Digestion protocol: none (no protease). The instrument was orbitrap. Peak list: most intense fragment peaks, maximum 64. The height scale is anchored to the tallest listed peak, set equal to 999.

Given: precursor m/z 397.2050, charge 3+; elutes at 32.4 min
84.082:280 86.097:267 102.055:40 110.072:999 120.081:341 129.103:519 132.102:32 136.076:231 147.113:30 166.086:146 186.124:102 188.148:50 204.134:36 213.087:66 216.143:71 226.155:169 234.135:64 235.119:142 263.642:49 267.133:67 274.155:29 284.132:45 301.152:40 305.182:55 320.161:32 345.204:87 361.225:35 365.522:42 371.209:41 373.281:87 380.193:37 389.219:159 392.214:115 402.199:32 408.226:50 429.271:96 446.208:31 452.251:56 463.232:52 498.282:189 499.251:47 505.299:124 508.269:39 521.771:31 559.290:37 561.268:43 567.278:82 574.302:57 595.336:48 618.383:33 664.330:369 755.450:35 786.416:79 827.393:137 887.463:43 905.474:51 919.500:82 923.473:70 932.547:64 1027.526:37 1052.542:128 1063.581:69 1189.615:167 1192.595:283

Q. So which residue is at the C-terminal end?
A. The residue is phenylalanine (F).

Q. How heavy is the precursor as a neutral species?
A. 1188.593 Da, i.e. (m/z − 1.00728) × 3.

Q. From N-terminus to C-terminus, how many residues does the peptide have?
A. 10 residues in total.

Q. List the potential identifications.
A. HPKYPDGKTF (confident)

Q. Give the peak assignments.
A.
| m/z | ion |
|---|---|
| 166.086 | y1 |
| 267.133 | y2 |
| 452.251 | y4 |
| 567.278 | y5 |
| 664.330 | y6 |
| 827.393 | y7 |
| 1052.542 | y9 |
| 235.119 | b2 |
| 263.642 | b4^2+ |
| 923.473 | b8 |
| 345.204 | b3-H2O |
| 508.269 | b4-H2O |
| 186.124 | internal GK |
| 213.087 | internal PD |
| 226.155 | internal PK |
| 301.152 | internal DGK |
| 389.219 | internal PKY |
| 402.199 | internal DGKT |
| 499.251 | internal PDGKT |
| 84.082 | imm(K-NH3) |
| 110.072 | imm(H) |
| 120.081 | imm(F) |
| 136.076 | imm(Y) |
Likely co-fragmented peptide: KMADKILSTGK/3 at m/z 397.90, with y1 147.113, y2 204.134, y3 305.182, y4 392.214, b4 446.208, y5 505.299, b5 574.302, y6 618.383, y9 932.547, y10 1063.581